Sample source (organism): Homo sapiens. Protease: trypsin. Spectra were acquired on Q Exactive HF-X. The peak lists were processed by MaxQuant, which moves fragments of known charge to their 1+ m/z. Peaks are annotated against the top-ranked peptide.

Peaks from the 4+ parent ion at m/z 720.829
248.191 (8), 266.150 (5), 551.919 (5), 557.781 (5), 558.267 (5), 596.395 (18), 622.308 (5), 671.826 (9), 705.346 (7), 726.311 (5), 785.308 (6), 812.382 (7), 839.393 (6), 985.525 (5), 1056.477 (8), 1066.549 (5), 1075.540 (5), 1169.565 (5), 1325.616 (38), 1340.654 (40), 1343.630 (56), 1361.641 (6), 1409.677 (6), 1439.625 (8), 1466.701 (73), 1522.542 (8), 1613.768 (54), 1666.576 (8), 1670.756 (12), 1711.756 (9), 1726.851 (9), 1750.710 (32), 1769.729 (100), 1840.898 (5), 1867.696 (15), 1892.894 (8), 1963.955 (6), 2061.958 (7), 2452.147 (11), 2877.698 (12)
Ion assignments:
985.53 → y9
557.78 → y10^2 +E
622.31 → y11^2 +E
1340.65 → y12 +P
1711.76 → y15 +FGS(+79.97)
1056.48 → b11
1169.57 → b12 +L
1409.68 → y13-H3PO4
705.35 → y13-H3PO4^2
1466.70 → y14-H3PO4
1613.77 → y15-H3PO4
1726.85 → y16-H3PO4
1840.90 → y17-H3PO4
2452.15 → y24-H3PO4
Candidates, best first: {"AMKPPGGESSNLFGS(+79.97)PEEATPSSRPNR": "90%"}
Theoretical neutral mass: 2879.2909 Da
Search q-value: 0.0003
Observed mass: 2879.287 Da
Residues whose order the peaks leave open: A1-N11, F13-S15, A19-R27